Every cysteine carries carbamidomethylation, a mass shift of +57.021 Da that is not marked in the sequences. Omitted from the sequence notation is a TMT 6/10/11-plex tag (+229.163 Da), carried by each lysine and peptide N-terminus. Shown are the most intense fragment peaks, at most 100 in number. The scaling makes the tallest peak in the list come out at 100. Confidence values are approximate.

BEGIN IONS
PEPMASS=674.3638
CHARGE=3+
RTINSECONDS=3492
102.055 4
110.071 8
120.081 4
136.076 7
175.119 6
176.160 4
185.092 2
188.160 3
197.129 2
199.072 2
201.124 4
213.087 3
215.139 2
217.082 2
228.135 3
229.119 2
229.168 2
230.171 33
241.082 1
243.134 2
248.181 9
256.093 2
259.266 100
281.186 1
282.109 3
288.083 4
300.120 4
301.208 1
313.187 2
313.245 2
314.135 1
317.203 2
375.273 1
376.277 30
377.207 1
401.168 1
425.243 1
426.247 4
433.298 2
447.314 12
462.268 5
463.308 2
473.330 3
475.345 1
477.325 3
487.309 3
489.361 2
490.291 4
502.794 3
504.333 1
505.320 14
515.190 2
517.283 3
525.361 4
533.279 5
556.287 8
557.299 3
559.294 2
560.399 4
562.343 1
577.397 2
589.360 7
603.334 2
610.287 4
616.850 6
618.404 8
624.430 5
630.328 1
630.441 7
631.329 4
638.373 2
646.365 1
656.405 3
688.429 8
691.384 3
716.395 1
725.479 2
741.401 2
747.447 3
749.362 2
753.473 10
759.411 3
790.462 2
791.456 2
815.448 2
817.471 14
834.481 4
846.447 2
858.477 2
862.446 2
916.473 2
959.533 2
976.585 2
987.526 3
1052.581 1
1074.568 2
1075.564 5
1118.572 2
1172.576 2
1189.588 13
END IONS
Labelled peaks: 376.277: y1, 505.320: y2, 618.404: y3, 747.447: y4, 834.481: y5, 377.207: b1, 490.291: b2, 589.360: b3, 688.429: b4, 817.471: b5, 487.309: y2-18, 525.361: b3-64, 624.430: b4-64, 753.473: b5-64, 1052.581: b8-64, 102.055: imm E, 230.171: intact tag
Best hit: M(ox)IVVEPSDASEIEK - 99%
Calculated mass: 2020.0804 Da
Share of listed intensity explained: 30%
Backbone bonds with an ion: 10 of 13
Source protein: Glycine cleavage system H protein (gcvH, O32174)
Protein positions: 100-113
Neutral mass: 2020.070 Da
Order taken from the database: P6-A9

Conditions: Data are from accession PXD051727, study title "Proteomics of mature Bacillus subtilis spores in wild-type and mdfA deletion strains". The sample was prepared from Bacillus subtilis PY79. The study asks how metabolic differentiation during sporulation, which depends on the mdfA (yjbA) gene, affects the proteome of mature Bacillus subtilis spores. Wild-type and mdfA deletion spores were labelled with two TMT10plex tags (129C and 130N), combined, and split into eight high-pH reversed-phase fractions. Conditions of this sample: strain: PY79; material: mature spores; extract: high pH reversed-phase peptide fraction; fraction: 1. Protein digestion was performed with trypsin. These spectra were measured on Orbitrap Fusion.